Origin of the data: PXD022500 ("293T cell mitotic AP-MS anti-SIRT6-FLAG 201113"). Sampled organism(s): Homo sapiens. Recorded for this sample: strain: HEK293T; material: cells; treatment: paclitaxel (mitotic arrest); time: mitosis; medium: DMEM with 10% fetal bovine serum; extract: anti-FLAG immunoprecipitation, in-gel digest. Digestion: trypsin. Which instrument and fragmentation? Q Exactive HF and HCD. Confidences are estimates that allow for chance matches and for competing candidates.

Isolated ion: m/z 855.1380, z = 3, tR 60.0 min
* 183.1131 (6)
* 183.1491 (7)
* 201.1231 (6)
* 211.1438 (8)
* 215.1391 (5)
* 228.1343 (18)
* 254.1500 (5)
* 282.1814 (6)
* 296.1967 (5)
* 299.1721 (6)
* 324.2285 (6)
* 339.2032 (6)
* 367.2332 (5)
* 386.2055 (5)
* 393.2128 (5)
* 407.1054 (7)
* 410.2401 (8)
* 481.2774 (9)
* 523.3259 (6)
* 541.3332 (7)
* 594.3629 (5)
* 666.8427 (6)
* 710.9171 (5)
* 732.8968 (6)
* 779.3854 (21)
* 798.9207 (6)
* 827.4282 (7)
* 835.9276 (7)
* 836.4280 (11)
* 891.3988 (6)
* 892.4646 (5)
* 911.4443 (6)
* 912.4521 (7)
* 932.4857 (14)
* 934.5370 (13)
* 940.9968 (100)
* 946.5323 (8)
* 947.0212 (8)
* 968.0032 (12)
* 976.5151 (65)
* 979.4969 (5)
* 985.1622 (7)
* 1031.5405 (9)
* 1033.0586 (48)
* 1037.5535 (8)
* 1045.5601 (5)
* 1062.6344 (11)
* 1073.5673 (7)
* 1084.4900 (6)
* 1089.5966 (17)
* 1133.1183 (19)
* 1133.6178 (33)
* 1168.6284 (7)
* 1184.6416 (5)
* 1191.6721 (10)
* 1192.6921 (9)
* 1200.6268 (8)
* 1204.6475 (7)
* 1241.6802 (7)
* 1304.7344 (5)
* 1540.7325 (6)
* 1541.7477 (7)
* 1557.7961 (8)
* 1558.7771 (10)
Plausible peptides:
1. GVAASLLAPLLPEGIKEEEERWR [probable]
Modifications: none | Chemical formula: C115H187N31O35 | Matched intensity: 64% | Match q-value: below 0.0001 | Protein: Formin-binding protein 4 (FNBP4, Q8N3X1) | Observed mass: 2562.392 Da | Order not shown by the fragments: G1-A3, P12-R23
Peak annotations: 183.11 int. SL-H2O | 183.15 int. PL-CO | 201.12 int. SL | 211.14 int. PL | 228.13 b3 | 282.18 int. LAP | 299.17 b4 | 324.23 int. PLL | 386.21 b5 | 481.28 b6-H2O | 594.36 b7-H2O | 779.39 y12 2+ | 827.43 y13-NH3 2+ | 835.93 y13 2+ | 836.43 y13 2+ M+1 | 892.46 y14 2+ | 932.49 y15-NH3 2+ | 941.00 y15 2+ | 968.00 y16-NH3 2+ | 976.52 y16 2+ | 1033.06 y17 2+ | 1089.60 y18 2+ | 1133.12 y19 2+ | 1133.62 y19 2+ M+1 | 1168.63 y20 2+ | 1540.73 y12-NH3 | 1541.75 y12-NH3 M+1